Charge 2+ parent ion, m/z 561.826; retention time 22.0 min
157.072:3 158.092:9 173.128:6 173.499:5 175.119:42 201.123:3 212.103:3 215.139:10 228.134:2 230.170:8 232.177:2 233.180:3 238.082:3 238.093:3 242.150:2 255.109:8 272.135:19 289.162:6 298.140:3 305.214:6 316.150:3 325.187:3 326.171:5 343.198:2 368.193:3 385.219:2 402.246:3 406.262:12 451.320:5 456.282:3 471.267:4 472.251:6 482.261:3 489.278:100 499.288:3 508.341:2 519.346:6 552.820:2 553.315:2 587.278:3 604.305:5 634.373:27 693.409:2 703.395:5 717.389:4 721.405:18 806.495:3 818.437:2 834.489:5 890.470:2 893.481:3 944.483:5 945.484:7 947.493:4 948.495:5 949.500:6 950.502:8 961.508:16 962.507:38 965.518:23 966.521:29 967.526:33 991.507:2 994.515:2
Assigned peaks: 158.092: y1-NH3 | 173.128: internal SL-CO | 175.119: y1 | 201.123: internal SL | 228.134: internal LN | 272.135: y2-NH3 | 289.162: y2 | 298.140: internal IDS-H2O | 305.214: whole tag | 316.150: internal IDS | 385.219: y3-NH3 | 402.246: y3 | 406.262: b1 | 471.267: y4-H2O | 472.251: y4-NH3 | 489.278: y4 | 519.346: b2 | 552.820: precursor-H2O^2 | 553.315: precursor-NH3^2 | 587.278: y5-NH3 | 604.305: y5 | 634.373: b3 | 693.409: a4 | 703.395: b4-H2O | 717.389: y6 | 721.405: b4 | 806.495: a5 | 834.489: b5
Best match: (tmtpro)-TIDSLNR (almost certain, 99%)
Modified residues: a TMTpro tag on the N-terminus | Matched intensity: 54% | Bonds covered: 6 of 6 | Precursor neutral mass: 1121.637 Da

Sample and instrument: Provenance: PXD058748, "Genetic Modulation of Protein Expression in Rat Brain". The sample was taken from Rattus norvegicus. Sample conditions: material: whole brain. The proteins had been digested by trypsin. The mass spectrometer used was Orbitrap Fusion, with HCD as the fragmentation method.